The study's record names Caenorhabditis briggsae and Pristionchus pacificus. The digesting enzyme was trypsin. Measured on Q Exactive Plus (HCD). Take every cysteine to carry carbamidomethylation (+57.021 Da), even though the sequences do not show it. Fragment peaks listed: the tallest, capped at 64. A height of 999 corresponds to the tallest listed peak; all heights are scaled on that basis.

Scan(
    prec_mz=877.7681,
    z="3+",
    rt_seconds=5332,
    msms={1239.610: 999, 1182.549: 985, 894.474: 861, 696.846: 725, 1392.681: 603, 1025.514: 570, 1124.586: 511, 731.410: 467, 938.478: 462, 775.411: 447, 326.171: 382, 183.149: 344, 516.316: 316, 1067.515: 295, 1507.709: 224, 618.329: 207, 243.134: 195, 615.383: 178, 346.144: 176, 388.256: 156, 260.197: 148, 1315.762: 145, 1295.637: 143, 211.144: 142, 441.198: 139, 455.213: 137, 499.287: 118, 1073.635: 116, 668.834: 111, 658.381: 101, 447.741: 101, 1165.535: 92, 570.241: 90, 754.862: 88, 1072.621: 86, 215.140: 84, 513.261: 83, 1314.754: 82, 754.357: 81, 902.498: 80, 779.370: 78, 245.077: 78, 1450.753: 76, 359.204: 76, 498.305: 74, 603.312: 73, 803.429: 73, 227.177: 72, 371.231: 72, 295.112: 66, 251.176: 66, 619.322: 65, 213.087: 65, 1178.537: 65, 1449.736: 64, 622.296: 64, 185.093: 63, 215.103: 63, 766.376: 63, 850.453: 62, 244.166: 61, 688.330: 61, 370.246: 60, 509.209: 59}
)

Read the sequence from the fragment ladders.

Precursor (3+) at m/z 877.7681: neutral mass 2630.282 Da.

y series | from C-terminus | start H2O + H+ (19.018):
y2 260.197: +241.179 = a gap that fits K + L/I (order open)
y3 388.256: +128.059 = Q
y4 516.316: +128.060 = Q
y5 615.383: +99.067 = V
y6 775.411: +160.028 = C(+57.02)
y7 938.478: +163.067 = Y
y8 1067.515: +129.037 = E
y9 1182.549: +115.034 = D
y10 1295.637: +113.088 = L/I
y11 1392.681: +97.044 = P
y12 1507.709: +115.028 = D
From the last y ion to the whole peptide (MH+): 1123.58 = unidentified residues

b ladder, starting at 1.007 for a proton, read from the N-terminus:
b 618.329: +617.322 = unidentified residues
b 731.410: +113.081 = L/I
b 894.474: +163.064 = Y
b 1025.514: +131.040 = M
b 1124.586: +99.072 = V
b 1239.610: +115.024 = D
b 1449.736: +210.126 = a gap that fits L/I + P (order open)

These singly charged ions give only part of the sequence: <gap 617.322>LYMVDPLDEYCVQQ<gap 241.179>. I and L are not distinguished.

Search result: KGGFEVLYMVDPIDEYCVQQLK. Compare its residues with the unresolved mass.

- KGGFEV: calculated 617.317, observed 617.322
- LK: calculated 241.179, observed 241.179
The peptide's calculated mass is 2630.276 Da.

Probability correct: 99%
Interpreted peaks:
* 260.197 = y2
* 388.256 = y3
* 516.316 = y4
* 615.383 = y5
* 775.411 = y6
* 938.478 = y7
* 1067.515 = y8
* 1182.549 = y9
* 1295.637 = y10
* 1392.681 = y11
* 696.846 = y11++
* 1507.709 = y12
* 754.357 = y12++
* 618.329 = b6
* 731.410 = b7
* 894.474 = b8
* 447.741 = b8++
* 1025.514 = b9
* 513.261 = b9++
* 1124.586 = b10
* 1239.610 = b11
* 668.834 = b12++
* 1449.736 = b13
* 370.246 = y3-H2O
* 371.231 = y3-NH3
* 498.305 = y4-H2O
* 499.287 = y4-NH3
* 688.330 = y11-NH3++
* 183.149 = int PI-CO
* 185.093 = int DP-CO
* 211.144 = int PI
* 213.087 = int DP
* 215.103 = int VD
* 245.077 = int DE
* 295.112 = int YM
* 326.171 = int DPI
* 346.144 = int MVD
* 441.198 = int DPID
* 455.213 = int PIDE
* 509.209 = int YMVD
* 754.862 = y12++ isotope